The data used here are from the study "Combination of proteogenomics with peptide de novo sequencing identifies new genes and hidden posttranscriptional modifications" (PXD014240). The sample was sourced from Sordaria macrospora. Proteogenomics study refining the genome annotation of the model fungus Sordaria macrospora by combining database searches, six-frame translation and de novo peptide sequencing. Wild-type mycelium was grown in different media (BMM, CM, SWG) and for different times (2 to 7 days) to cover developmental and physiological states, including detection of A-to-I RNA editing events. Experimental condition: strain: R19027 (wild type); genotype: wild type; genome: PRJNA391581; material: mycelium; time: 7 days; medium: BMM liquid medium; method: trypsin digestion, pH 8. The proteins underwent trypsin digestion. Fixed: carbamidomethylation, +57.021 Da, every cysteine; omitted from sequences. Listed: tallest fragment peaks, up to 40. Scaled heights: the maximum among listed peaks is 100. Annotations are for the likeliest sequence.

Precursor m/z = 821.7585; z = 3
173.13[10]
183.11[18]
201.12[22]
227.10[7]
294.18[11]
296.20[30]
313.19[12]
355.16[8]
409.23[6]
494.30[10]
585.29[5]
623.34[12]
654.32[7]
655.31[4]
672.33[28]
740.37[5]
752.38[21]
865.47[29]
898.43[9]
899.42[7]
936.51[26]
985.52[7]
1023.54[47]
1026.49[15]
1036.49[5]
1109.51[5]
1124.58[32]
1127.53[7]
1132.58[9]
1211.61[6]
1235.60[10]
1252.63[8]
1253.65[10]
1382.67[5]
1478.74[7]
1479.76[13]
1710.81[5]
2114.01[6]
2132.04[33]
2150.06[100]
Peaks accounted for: a2 at 173.13, b2-H2O at 183.11, b2 at 201.12, int(PE) at 227.10, y2 at 294.18, b3-H2O at 296.20, int(PSK) at 313.19, int(PEQ) at 355.16, y4 at 494.30, y5 at 623.34, y6 at 752.38, y7 at 865.47, y8 at 936.51, y9 at 1023.54, y10 at 1124.58, y13 at 1478.74, y20-H2O at 2132.04, y20 at 2150.06
Sequence: VTIPSKQGSSPEQTSALEESLFK (confident)
Modified residues: none | Cleavages seen: 11 of 22 | Organism: Sordaria macrospora